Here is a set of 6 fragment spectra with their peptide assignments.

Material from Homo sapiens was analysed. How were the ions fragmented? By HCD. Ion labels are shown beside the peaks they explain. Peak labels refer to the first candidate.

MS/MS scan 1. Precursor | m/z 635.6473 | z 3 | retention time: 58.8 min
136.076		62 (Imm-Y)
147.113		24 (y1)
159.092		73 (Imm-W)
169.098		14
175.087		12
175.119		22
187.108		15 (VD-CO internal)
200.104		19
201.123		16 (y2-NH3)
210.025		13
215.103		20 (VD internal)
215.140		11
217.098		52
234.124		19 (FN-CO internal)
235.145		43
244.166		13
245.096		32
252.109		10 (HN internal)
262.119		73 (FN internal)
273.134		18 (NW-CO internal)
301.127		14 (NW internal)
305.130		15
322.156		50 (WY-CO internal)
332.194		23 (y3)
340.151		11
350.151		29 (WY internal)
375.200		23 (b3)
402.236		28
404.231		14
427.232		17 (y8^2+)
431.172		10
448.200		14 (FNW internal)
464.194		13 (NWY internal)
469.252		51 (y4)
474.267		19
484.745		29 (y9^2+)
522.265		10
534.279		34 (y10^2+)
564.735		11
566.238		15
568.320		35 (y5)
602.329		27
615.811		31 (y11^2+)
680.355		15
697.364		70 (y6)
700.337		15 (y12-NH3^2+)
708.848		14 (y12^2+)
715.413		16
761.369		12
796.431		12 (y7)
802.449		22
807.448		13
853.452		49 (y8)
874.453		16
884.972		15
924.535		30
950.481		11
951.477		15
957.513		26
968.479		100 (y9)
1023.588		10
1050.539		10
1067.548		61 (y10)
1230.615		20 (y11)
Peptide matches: {"VQFNWYVDGVEVHNAK": "firm, 99%"}
Matched intensity: 63%

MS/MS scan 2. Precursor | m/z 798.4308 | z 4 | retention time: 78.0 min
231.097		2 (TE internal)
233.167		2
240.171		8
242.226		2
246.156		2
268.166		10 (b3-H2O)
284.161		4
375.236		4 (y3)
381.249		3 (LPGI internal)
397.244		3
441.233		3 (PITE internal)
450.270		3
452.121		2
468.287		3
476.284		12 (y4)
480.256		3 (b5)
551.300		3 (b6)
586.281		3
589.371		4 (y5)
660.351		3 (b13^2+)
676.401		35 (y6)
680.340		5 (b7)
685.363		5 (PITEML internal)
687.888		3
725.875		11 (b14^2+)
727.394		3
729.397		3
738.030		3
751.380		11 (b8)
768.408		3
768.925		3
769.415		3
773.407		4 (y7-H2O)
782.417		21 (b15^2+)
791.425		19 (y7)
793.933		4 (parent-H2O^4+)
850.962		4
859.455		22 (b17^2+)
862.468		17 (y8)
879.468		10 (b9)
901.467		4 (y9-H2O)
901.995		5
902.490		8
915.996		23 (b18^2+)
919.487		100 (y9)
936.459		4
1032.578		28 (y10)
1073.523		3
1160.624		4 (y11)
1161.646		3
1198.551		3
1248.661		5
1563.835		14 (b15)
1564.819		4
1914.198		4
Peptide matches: {"AITGHAEAKPITEMLPGILSQLGADSLTSLR": "good, 90%"}
Matched intensity: 80%
From protein: Transcription factor BTF3 homolog 4 (BTF3L4, Q96K17)

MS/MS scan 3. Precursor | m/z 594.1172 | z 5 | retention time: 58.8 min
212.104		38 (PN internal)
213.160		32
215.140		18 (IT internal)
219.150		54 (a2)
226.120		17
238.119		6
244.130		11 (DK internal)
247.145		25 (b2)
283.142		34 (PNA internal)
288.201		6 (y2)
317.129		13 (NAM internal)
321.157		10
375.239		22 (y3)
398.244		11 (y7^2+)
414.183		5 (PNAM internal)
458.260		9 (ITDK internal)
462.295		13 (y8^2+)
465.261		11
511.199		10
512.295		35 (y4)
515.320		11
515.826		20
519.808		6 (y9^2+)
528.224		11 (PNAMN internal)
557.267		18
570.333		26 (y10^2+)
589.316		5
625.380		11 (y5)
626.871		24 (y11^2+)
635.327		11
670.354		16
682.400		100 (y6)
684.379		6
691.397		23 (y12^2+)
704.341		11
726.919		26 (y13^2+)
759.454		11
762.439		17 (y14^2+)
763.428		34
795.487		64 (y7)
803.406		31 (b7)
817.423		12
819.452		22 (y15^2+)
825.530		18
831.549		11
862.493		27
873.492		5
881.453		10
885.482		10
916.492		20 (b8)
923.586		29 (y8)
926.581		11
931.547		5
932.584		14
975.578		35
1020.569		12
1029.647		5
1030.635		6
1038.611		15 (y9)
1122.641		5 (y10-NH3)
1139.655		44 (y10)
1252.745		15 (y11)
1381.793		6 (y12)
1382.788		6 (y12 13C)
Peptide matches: {"VFANKQDLPNAMNAAEITDKLGLHSLR": "firm, 99%"}
Matched intensity: 66%

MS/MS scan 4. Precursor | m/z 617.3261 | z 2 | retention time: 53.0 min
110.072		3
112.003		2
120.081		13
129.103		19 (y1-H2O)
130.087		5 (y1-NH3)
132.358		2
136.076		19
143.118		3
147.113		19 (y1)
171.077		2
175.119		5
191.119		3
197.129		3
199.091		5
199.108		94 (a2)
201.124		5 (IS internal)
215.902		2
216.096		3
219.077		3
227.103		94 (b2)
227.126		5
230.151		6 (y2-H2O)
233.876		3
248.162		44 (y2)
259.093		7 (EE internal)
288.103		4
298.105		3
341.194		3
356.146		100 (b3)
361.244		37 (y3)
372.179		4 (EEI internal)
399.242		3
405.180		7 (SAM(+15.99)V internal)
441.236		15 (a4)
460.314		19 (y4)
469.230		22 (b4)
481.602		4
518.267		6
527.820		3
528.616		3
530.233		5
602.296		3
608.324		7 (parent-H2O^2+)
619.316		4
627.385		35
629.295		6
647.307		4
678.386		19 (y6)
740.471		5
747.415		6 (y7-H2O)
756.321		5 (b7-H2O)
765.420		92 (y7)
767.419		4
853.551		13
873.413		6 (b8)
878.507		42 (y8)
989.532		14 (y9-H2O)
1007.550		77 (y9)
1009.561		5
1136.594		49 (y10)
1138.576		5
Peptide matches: {"PEEISAM(+15.99)VLTK": "firm, 99%"}
Matched intensity: 81%
From protein: Endoplasmic reticulum chaperone BiP (HSPA5, P11021)

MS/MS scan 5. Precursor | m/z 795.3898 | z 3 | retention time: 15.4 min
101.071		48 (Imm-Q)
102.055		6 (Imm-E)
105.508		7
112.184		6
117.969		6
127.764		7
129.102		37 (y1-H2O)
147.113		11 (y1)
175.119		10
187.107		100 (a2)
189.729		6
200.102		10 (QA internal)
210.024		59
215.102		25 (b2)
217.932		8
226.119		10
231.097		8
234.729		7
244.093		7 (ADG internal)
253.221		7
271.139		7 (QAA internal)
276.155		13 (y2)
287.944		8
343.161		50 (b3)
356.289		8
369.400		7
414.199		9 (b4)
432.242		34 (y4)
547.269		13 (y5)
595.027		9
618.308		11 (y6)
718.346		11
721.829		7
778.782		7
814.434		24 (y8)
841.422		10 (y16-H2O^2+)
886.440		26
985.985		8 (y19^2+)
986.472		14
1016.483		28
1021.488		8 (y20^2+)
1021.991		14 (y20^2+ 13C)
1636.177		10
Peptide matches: {"DVQAAEAEANKKDEAPVADGVEK": "good, 90%"}
Matched intensity: 62%
From protein: Neuromodulin (GAP43, P17677)

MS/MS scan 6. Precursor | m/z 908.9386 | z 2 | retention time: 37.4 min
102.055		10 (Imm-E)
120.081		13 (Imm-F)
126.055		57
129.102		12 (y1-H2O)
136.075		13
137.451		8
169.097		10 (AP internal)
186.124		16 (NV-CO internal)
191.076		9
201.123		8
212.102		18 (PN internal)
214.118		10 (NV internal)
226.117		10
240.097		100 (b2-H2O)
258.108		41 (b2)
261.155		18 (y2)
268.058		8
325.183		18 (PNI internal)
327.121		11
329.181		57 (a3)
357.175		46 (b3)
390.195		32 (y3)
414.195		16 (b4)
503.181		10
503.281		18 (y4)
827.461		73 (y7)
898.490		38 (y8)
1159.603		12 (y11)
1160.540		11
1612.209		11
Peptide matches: {"(+42.01)-TNVGDEGGFAPNILENK": "firm, 99%"}
Matched intensity: 78%
From protein: Alpha-enolase (ENO1, P06733)